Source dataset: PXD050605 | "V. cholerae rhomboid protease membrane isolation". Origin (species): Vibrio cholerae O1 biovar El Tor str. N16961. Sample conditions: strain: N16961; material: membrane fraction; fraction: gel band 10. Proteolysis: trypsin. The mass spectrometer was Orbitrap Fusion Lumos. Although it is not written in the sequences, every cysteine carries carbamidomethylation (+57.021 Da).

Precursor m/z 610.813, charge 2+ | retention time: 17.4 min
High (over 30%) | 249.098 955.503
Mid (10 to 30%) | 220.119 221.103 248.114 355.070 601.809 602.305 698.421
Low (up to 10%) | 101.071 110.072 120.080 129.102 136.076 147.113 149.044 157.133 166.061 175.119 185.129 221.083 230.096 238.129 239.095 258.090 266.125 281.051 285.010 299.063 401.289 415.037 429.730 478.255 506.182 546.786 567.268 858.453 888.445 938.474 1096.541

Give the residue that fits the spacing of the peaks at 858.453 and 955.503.
A difference of 97.050 is observed; it matches proline (P), residue mass 97.053.

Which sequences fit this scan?
QHPCPAELLR
Certainty: 0.99

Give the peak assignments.
955.503 [y8], 249.098 [b2-NH3], 698.421 [y6], 602.305 [precursor-NH3^2+], 248.114 [b2-H2O], 601.809 [precursor-H2O^2+], 478.255 [y8^2+], 266.125 [b2], 258.090 [internal-PC], 175.119 [y1], 858.453 [y7], 110.072 [H immonium], 230.096 [internal-PC-CO], 546.786 [y9^2+], 401.289 [y3], 938.474 [y8-NH3], 506.182 [b4-NH3], 101.071 [a1], 238.129 [a2], 429.730 [y7^2+]

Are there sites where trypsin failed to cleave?
The peptide contains none.

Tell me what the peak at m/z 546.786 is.
It is y9^2+ at m/z 546.786: the last 9 residues (HPCPAELLR), charge 2+.